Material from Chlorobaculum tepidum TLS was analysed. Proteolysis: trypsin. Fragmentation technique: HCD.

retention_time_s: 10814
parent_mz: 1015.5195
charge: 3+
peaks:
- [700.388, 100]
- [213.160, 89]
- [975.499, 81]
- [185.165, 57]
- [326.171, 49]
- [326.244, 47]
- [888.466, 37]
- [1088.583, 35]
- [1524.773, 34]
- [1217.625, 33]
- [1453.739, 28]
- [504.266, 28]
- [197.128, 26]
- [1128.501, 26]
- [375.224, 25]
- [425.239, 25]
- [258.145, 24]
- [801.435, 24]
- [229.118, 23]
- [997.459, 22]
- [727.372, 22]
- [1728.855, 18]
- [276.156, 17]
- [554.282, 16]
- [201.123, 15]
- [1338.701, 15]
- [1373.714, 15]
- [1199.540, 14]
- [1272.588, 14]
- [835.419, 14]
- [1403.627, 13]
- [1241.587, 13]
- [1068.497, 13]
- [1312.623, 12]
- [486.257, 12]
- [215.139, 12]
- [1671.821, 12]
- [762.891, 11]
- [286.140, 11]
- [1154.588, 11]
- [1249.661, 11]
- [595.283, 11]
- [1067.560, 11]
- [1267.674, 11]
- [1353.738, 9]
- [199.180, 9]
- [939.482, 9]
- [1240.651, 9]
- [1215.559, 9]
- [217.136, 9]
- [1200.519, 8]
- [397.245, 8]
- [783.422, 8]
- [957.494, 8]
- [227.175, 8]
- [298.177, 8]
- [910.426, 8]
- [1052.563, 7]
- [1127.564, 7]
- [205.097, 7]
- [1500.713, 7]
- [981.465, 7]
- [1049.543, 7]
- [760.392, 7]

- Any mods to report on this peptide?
  No modification to report.

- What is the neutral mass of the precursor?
  The calculation (m/z − 1.00728) × 3 returns 3043.537 Da.

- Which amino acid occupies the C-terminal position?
  Lysine (K).

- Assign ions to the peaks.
  276.156 y2 | 375.224 y3 | 504.266 y4 | 700.388 y6 | 801.435 y7 | 888.466 y8 | 975.499 y9 | 1088.583 y10 | 1217.625 y11 | 1373.714 y13 | 213.160 b2 | 326.244 b3 | 760.392 b7 | 1067.560 b10 | 1154.588 b11 | 1267.674 b12 | 1338.701 b13 | 1453.739 b14 | 727.372 b14++ | 1524.773 b15 | 762.891 b15++ | 1728.855 b17 | 258.145 y2-H2O | 486.257 y4-H2O | 783.422 y7-H2O | 957.494 y9-H2O | 1049.543 b10-H2O | 1249.661 b12-H2O | 185.165 a2 | 197.128 int(PV) | 199.180 int(LI-CO) | 201.123 int(SL) | 205.097 int(FG) | 227.175 int(LI) | 229.118 int(VE) | 286.140 int(DVA) | 298.177 int(TPV) | 326.171 int(PVE) | 425.239 int(PVEV) | 554.282 int(PVEVE)

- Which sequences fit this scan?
  VLIMSTDVAHSLADAFGVELSSTPVEVEK [firm, 99%]

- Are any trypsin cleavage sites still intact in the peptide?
  No.

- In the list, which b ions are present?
  b2, b3, b7, b10, b11, b12, b13, b14, b15 and b17.

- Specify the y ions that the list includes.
  y2, y3, y4, y6, y7, y8, y9, y10, y11 and y13.